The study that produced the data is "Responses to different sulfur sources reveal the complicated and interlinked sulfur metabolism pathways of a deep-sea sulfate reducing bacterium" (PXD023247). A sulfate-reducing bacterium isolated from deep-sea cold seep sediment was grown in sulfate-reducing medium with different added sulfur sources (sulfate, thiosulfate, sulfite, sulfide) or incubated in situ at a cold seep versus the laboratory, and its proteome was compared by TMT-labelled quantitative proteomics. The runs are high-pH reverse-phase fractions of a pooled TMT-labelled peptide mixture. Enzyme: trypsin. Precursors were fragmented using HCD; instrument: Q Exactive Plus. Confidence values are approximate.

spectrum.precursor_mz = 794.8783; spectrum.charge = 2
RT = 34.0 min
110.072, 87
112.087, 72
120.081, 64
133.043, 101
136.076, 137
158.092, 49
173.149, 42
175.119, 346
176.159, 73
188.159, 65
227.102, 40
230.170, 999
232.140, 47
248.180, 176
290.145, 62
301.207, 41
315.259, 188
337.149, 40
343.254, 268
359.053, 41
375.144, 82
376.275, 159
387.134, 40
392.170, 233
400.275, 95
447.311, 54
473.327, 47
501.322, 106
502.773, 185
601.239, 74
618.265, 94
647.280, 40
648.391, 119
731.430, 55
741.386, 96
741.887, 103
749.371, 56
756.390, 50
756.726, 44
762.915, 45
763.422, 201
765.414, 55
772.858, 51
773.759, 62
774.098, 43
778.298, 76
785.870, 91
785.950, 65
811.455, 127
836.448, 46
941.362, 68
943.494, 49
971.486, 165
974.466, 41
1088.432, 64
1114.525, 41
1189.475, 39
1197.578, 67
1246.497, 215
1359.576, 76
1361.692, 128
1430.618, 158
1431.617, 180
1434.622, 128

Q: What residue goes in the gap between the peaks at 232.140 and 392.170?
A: Difference 160.030, in line with cysteine (C) with carbamidomethylation (residue mass 160.031).

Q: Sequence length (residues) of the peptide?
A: Number of residues: 11.

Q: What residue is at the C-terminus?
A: Arginine, symbol R.

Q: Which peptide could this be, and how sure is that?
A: [TMT6plex]-LGTFYC[Carbamidomethyl]PEC[Carbamidomethyl]GR (99%)

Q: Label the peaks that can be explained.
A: 230.170 (whole tag), 175.119 (y1), 343.254 (b1), 392.170 (y3), 1246.497 (y10), 315.259 (a1), 971.486 (b6), 136.076 (immonium Y), 811.455 (b5), 648.391 (b4), 501.322 (b3), 133.043 (immonium C(cam)), 400.275 (b2), 618.265 (y5), 785.870 (parent-H2O^2), 375.144 (y3-NH3), 778.298 (y6), 601.239 (y5-NH3), 112.087 (immonium R-NH3), 941.362 (y7), 1197.578 (b8), 120.081 (immonium F), 1088.432 (y8), 943.494 (a6), 158.092 (y1-NH3), 232.140 (y2), 473.327 (a3), 227.102 (internal PE), 387.134 (internal C[Carbamidomethyl]PE), 1189.475 (y9)

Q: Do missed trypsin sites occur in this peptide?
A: None.

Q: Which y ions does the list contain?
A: y1, y2, y3, y5, y6, y7, y8, y9 and y10.